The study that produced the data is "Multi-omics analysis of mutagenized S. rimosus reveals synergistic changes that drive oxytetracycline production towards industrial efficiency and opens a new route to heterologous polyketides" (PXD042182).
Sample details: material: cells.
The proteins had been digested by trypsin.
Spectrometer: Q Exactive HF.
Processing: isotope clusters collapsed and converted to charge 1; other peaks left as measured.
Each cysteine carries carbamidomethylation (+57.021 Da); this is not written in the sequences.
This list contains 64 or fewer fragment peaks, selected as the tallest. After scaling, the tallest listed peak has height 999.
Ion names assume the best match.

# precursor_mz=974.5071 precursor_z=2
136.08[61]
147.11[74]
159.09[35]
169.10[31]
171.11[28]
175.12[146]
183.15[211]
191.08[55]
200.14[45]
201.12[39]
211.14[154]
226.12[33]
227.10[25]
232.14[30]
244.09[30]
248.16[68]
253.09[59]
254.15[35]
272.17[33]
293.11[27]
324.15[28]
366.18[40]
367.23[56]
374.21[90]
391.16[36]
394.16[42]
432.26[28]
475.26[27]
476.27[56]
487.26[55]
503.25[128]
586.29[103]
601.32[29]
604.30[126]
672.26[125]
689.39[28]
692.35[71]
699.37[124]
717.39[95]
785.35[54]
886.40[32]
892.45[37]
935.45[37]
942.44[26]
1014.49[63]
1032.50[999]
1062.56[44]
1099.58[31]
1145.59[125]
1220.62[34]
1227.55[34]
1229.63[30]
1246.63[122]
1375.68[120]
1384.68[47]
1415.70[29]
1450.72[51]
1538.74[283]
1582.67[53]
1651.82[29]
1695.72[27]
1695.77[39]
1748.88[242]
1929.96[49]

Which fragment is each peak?
- y1 +K, 147.11
- y2 +T, 248.16
- y4 +DI, 476.27
- y6 +SE, 692.35
- y8 +GW, 935.45
- y9 +P, 1032.50
- y10 +L, 1145.59
- y11 +T, 1246.63
- y12 +E, 1375.68
- y13 +Y, 1538.74
- y14 +I, 1651.82
- y15 +P, 1748.88
- b2 +AK, 200.14
- y9-H2O, 1014.49
- b16-H2O^2, 892.45
- int PI-CO, 183.15
- int PI, 211.14
- int YE, 293.11
- int PIY, 374.21
- int YET, 394.16
- int PIYE, 503.25
- int PIYET, 604.30
- int PGWSED, 672.26
- int PIYETL, 717.39
- immonium Y, 136.08
- immonium W, 159.09

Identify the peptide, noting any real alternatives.
  AKPIYETLPGWSEDITK, probability 0.99

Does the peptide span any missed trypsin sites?
No site was missed.

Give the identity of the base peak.
That's y9 at m/z 1032.50, in other words the last 9 residues (PGWSEDITK), charge 1+.

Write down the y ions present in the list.
y1, y2, y4, y6, y8, y9, y10, y11, y12, y13, y14 and y15.